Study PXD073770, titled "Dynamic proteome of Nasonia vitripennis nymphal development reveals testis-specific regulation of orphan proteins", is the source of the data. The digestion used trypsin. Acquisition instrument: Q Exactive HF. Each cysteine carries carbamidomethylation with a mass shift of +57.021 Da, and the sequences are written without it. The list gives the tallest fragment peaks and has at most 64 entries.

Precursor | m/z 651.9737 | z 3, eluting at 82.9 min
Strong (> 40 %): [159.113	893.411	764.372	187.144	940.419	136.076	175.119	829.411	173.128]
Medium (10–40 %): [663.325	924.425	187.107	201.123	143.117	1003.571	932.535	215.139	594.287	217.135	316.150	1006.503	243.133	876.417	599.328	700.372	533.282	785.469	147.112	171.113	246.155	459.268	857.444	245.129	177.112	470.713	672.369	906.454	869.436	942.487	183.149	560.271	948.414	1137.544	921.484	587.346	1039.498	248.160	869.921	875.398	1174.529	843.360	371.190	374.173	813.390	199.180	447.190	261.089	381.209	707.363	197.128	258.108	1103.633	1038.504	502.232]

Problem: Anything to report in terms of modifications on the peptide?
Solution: Yes, list oxidation on M13.

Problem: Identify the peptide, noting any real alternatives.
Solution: SVEMLEQMIETGM(ox)NVAR, high

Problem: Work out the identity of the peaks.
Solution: 159.11 a2 | 175.12 y1 | 187.11 b2 | 246.16 y2 | 316.15 b3 | 371.19 internal LEQ | 374.17 y7-NH3++ | 447.19 b4 | 459.27 y4 | 502.23 internal MLEQ | 560.27 b5 | 599.33 y6-CH4SO | 663.33 y6 | 700.37 y7-CH4SO | 764.37 y7 | 829.41 y8-CH4SO | 875.40 y8-H2O | 893.41 y8 | 948.41 b8 | 1006.50 y9 | 1137.54 y10